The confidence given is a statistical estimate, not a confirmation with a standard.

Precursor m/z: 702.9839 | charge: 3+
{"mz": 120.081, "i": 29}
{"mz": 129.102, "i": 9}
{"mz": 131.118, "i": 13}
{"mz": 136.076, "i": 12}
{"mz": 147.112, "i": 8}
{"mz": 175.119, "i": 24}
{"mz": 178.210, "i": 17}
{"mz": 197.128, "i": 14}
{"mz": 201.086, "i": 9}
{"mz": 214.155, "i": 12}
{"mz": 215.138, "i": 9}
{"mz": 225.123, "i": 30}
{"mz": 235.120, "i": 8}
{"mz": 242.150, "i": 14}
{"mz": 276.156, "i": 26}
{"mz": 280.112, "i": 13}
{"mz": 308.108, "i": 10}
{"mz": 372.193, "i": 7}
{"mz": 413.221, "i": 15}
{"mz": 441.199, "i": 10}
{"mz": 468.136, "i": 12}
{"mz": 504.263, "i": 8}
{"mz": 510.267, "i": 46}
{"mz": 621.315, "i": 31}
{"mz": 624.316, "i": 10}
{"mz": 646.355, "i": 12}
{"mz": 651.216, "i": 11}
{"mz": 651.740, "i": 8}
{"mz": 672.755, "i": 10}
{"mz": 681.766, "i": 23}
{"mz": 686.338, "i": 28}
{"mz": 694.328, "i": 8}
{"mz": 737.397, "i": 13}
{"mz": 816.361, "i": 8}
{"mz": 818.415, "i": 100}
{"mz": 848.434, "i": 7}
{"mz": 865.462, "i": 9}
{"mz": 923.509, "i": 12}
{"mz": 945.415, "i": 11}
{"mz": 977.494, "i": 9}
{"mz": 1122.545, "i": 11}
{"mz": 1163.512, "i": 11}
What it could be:
1) IQC(+57.02)FC(+57.02)FEEQQLNPHEK (almost certain, 99%)
Molecular formula: C91H135N25O29S2
Precursor mass error: -0.0 ppm
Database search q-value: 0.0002
Observed mass: 2105.930 Da
Fragment annotation:
- imm F, 120.081
- y1-18, 129.102
- y1, 147.112
- a2, 214.155
- b2-17, 225.123
- b2, 242.150
- y2, 276.156
- y3, 413.221
- int. C(+57.02)FC(+57.02), 468.136
- y4, 510.267
- y5, 624.316
- y6, 737.397
- y7-17, 848.434
- y7, 865.462
- y9, 1122.545

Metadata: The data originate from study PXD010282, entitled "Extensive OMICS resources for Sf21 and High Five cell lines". Organisms in this study: Spodoptera frugiperda and Trichoplusia ni. Experimental condition: strain: High Five; material: cells; extract: tryptic peptides, high pH reversed-phase prefractionated; method: MaxQuant Andromeda peak list, HCD FTMS. The proteins underwent trypsin digestion. Note that fragments of known charge are reported as if singly charged.